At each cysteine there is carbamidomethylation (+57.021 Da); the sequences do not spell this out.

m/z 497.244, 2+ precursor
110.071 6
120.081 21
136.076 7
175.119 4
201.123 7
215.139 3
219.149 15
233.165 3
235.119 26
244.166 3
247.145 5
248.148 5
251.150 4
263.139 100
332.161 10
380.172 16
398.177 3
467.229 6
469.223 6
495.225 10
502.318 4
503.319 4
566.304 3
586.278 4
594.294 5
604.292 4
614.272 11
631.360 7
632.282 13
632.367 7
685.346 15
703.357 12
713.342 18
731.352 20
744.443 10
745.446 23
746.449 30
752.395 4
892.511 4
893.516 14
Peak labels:
y2: 263.139
b2: 235.119
b4: 469.223
b5: 632.282
b6: 731.352
b3-18: 380.172
b5-18: 614.272
b6-18: 713.342
a5: 604.292
a6: 703.357
internal PYA: 332.161
internal PYAY: 495.225
internal PYAYV: 594.294
imm(H): 110.071
imm(F): 120.081
imm(Y): 136.076
Possible sequences:
#1 HPYAYVPF | secure, 99%
Elemental formula: C51H64N10O11; Explained intensity: 61%; Termini: one end was not made by the enzyme; Order not fixed by the main ion series: H1-P2, Y3-A4, P7-F8

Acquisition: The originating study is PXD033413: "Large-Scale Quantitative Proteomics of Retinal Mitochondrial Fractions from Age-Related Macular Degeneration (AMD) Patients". Species: Homo sapiens. The sample: material: retinal pigment epithelium, organelle-enriched fraction; clinical group: early AMD (Minnesota Grading System stage 2). The proteins were cleaved with trypsin. Instrument | Orbitrap Fusion Lumos.